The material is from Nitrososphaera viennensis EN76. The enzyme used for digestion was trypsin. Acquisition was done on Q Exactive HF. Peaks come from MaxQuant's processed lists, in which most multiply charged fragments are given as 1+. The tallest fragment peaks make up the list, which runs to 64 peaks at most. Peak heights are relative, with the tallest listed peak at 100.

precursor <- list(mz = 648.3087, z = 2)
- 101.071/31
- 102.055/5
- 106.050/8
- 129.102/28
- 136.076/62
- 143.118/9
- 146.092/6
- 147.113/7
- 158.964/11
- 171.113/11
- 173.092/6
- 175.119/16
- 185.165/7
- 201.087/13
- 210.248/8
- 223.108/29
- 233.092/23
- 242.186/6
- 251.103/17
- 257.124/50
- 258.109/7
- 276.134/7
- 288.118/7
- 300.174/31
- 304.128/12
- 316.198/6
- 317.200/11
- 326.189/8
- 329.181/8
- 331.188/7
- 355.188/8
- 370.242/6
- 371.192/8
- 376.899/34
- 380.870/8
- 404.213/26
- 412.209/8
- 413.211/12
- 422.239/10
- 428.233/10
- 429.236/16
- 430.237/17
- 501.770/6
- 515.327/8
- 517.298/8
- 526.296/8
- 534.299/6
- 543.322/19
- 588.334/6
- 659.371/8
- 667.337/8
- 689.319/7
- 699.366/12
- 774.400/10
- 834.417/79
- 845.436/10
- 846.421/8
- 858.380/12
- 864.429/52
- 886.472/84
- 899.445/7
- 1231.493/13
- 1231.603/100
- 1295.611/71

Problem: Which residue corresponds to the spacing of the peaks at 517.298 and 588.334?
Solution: Gap 71.036: alanine (A), residue mass 71.037.

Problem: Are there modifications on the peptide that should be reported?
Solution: None to report.

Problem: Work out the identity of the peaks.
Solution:
| m/z | ion |
|---|---|
| 1295.611 | p+ |
| 136.076 | Imm-Y |
| 223.108 | a2+ |
| 404.213 | y4+ |
| 233.092 | b2-H2O+ |
| 251.103 | b2+ |
| 304.128 | b3-H2O+ |
| 774.400 | y8+ |
| 845.436 | y9+ |
| 659.371 | y7+ |
| 517.298 | y5+ |
| 258.109 | y3-H2O+ |
| 588.334 | y6+ |
| 102.055 | Imm-E |

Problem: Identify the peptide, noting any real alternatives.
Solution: {"YSAEADAAIKEAG": "99%"}